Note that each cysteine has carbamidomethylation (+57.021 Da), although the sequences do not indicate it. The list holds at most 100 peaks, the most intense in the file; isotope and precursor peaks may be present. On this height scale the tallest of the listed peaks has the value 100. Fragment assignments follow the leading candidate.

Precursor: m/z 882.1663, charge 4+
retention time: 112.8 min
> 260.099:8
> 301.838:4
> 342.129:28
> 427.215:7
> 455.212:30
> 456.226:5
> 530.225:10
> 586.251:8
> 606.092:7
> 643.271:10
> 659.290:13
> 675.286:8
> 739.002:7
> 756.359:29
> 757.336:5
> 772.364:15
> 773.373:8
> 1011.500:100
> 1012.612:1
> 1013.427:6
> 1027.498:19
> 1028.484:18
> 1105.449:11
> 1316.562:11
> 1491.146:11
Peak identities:
mz,ion
342.13,b3
427.22,a4
455.21,b4
456.23,int. PVMQ
586.25,b5
643.27,b6
659.29,y5
756.36,b7
1011.50,y9
1105.45,b10
Top candidate: DPEIMGIM(+15.99)SDPVMQAILQQAQSDPAALSEHMR
Certainty: low
Close rivals: DPEIMGIMSDPVM(+15.99)QAILQQAQSDPAALSEHMR [very low]
The peaks do not settle the modification site.
Source protein: STI1 domain-containing protein (SMACR_01394, A0A8S8ZUE7) | Species: Sordaria macrospora | Precursor neutral mass: 3524.636 Da

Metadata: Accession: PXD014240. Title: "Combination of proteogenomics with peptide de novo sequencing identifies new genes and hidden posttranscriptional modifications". The sample is from Sordaria macrospora. Proteins were digested with trypsin.